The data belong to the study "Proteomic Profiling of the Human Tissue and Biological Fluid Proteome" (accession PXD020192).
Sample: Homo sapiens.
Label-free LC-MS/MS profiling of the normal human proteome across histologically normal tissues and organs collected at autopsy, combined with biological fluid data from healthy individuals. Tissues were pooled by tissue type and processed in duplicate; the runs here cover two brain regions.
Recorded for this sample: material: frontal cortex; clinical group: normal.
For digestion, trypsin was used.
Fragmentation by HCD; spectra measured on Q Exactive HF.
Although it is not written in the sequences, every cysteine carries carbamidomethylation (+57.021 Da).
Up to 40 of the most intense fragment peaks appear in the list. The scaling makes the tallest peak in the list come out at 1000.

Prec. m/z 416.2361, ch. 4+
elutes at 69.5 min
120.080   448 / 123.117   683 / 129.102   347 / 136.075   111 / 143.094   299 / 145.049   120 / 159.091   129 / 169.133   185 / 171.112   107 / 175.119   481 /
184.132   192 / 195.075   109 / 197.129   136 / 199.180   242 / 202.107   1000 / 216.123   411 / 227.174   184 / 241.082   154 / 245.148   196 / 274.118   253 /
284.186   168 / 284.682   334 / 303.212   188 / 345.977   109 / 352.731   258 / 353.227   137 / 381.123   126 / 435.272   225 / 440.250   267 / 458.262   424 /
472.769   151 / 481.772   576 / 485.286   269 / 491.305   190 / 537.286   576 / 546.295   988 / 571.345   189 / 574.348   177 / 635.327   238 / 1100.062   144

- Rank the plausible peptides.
  - KIESLEEEIRFLR | 0.99

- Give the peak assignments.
  175.119 is y1 +R, 435.272 is y3 +FL, 352.731 is y5 2+ +IR, 481.772 is y7 2+ +EE, 546.295 is y8 2+ +E, 458.262 is b4, 571.345 is b5 +L, 574.348 is y4-NH3, 472.769 is y7-H2O 2+, 537.286 is y8-H2O 2+, 440.250 is b4-H2O, 120.080 is F immonium